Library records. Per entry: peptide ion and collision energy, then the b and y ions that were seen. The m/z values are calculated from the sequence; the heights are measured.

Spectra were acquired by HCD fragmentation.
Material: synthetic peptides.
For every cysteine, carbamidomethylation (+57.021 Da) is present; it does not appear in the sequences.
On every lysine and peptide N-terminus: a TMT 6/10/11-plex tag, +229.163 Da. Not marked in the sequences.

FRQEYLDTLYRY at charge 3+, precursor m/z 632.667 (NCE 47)
<pre>
182.0812(5) "y1"
267.1735(12) "b2^2"
331.2028(4) "b3^2"
338.1823(17) "y2"
358.1923(2) "y5^2"
377.2386(19) "b1"
395.7241(32) "b4^2"
477.2558(16) "b5^2"
501.2456(10) "y3"
533.3397(28) "b2"
533.7978(10) "b6^2"
591.3113(100) "b7^2"
614.3297(8) "y4"
641.8351(9) "b8^2"
661.3983(2) "b3"
698.3771(2) "b9^2"
715.3774(32) "y5"
790.4409(10) "b4"
830.4043(15) "y6"
943.4883(14) "y7"
953.5042(10) "b5"
1066.5883(2) "b6"
1106.5516(7) "y8"
1181.6152(20) "b7"
</pre>

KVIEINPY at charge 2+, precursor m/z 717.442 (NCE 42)
<pre>
182.0812(3) "y1"
279.1339(62) "y2"
393.1768(2) "y3"
464.8152(100) "b4^2"
521.3572(10) "b5^2"
578.3787(10) "b6^2"
587.4281(30) "b1"
686.4965(16) "b2"
799.5806(12) "b3"
928.6232(21) "b4"
1041.7073(3) "b5"
1155.7501(4) "b6"
</pre>

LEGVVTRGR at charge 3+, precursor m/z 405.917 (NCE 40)
<pre>
175.1190(43) "y1"
194.6244(2) "y3^2"
232.1404(19) "y2"
245.1482(4) "y4^2"
294.6824(6) "y5^2"
343.2543(26) "b1"
344.2166(3) "y6^2"
372.7274(34) "y7^2"
388.2415(3) "y3"
437.2487(22) "y8^2"
489.2892(7) "y4"
492.8056(2) "b7^2"
529.3184(100) "b3"
588.3576(12) "y5"
628.3867(28) "b4"
744.4475(4) "y7"
873.4901(3) "y8"
</pre>

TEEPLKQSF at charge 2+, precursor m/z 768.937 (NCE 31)
<pre>
166.0863(1) "y1"
253.1183(1) "y2"
331.2179(21) "b1"
460.2605(42) "b2"
474.7894(3) "y6^2"
578.8525(56) "b6^2"
589.3031(79) "b3"
642.8818(70) "b7^2"
686.3978(56) "b8^2"
738.4348(27) "y4"
799.4399(22) "b5"
851.5188(7) "y5"
948.5716(100) "y6"
1077.6141(31) "y7"
1156.6978(4) "b6"
1206.6567(25) "y8"
</pre>

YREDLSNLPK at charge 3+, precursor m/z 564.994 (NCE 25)
<pre>
237.1679(21) "y2^2"
275.1710(2) "b2^2"
293.7099(3) "y3^2"
339.6923(3) "b3^2"
376.2757(7) "y1"
397.2057(81) "b4^2"
453.7478(9) "b5^2"
473.3285(100) "y2"
497.2638(9) "b6^2"
554.2852(36) "b7^2"
586.4125(8) "y3"
610.8273(91) "b8^2"
659.3536(2) "b9^2"
700.4555(4) "y4"
787.4875(5) "y5"
793.4042(1) "b4"
900.5716(25) "y6"
993.5203(2) "b6"
1015.5985(1) "y7"
1107.5632(5) "b7"
1220.6472(5) "b8"
</pre>

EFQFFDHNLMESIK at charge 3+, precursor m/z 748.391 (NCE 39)
<pre>
359.2128(21) "b1"
376.2757(63) "y1"
489.3598(23) "y2"
506.2812(18) "b2"
576.3918(57) "y3"
590.7849(51) "b7^2"
600.8340(4) "y8^2"
634.3398(60) "b3"
647.8063(89) "b8^2"
704.3484(17) "b9^2"
705.4344(52) "y4"
769.8686(2) "b10^2"
781.4082(41) "b4"
836.4749(53) "y5"
928.4766(21) "b5"
949.5590(24) "y6"
1043.5035(100) "b6"
1063.6019(14) "y7"
1180.5625(3) "b7"
1200.6608(2) "y8"
1315.6877(1) "y9"
</pre>

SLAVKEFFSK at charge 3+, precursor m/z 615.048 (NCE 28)
<pre>
317.2022(40) "b1"
376.2757(32) "y1"
430.2863(37) "b2"
463.3078(56) "y2"
479.3285(43) "b5^2"
501.3234(45) "b3"
543.8498(100) "b6^2"
600.3918(40) "b4"
610.3762(62) "y3"
617.3840(80) "b7^2"
622.3762(45) "y6^2"
671.9104(37) "y7^2"
690.9182(50) "b8^2"
707.4290(61) "y8^2"
734.4342(25) "b9^2"
757.4446(61) "y4"
763.9709(50) "y9^2"
886.4872(37) "y5"
957.6497(3) "b5"
1233.7607(4) "b7"
1243.7451(5) "y6"
</pre>

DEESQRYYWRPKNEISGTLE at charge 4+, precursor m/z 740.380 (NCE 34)
<pre>
148.0604(100) "y1"
261.1445(67) "y2"
345.1971(43) "b1"
474.2397(43) "b2"
487.7407(25) "b6^2"
548.2653(5) "b10^3"
569.2723(7) "b7^2"
603.2823(52) "b3"
650.8040(18) "b8^2"
690.3144(10) "b4"
714.3829(5) "y15^3"
737.7164(7) "b13^3"
743.8436(8) "b9^2"
780.7307(20) "b14^3"
786.0798(32) "y17^3"
818.4253(15) "b15^3"
829.0939(12) "y18^3"
847.4360(12) "b16^3"
866.4431(31) "b17^3"
872.1082(17) "y19^3"
900.1257(26) "b18^3"
911.4885(6) "y13^2"
937.8204(6) "b19^3"
993.0201(10) "y14^2"
</pre>

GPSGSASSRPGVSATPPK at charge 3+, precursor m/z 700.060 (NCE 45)
<pre>
237.1679(5) "y2^2"
285.6943(5) "y3^2"
287.1917(38) "b1"
376.2757(100) "y1"
471.2765(11) "b3"
473.3285(82) "y2"
508.7697(4) "b9^2"
528.2979(14) "b4"
570.3813(86) "y3"
615.3300(31) "b5"
635.3411(5) "b12^2"
671.4290(10) "y4"
678.8571(6) "b13^2"
686.3671(31) "b6"
714.3757(6) "b14^2"
764.8995(3) "b15^2"
773.3991(20) "b7"
813.4258(3) "b16^2"
829.4981(6) "y6"
860.4312(16) "b8"
1082.6407(6) "y9"
1170.6064(5) "b11"
</pre>

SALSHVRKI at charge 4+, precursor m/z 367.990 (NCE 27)
<pre>
294.5343(19) "y5^3"
317.2022(11) "b1"
323.2341(5) "y3^2"
323.5450(17) "y6^3"
361.2396(3) "y7^3"
363.2108(3) "b5^2"
372.7683(40) "y4^2"
388.2393(81) "b2"
441.2978(55) "y5^2"
484.8138(100) "y6^2"
501.3234(25) "b3"
541.3558(7) "y7^2"
576.8744(2) "y8^2"
588.3555(11) "b4"
</pre>

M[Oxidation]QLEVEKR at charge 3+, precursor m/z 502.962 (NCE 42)
<pre>
175.1190(52) "y1"
266.6920(100) "y2^2"
331.2133(4) "y3^2"
377.2056(5) "b1"
380.7476(57) "y4^2"
445.2689(7) "y5^2"
501.8109(10) "y6^2"
505.2642(9) "b2"
532.3768(5) "y2"
565.8402(32) "y7^2"
618.3483(5) "b3"
661.4194(4) "y3"
747.3909(4) "b4"
760.4879(4) "y4"
889.5305(3) "y5"
1002.6145(3) "y6"
</pre>

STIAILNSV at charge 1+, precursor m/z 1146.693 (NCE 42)
<pre>
205.1183(1) "y2"
317.2022(40) "b1"
418.2499(99) "b2"
531.3340(88) "b3"
602.3711(100) "b4"
715.4551(13) "b5"
828.5392(2) "b6"
</pre>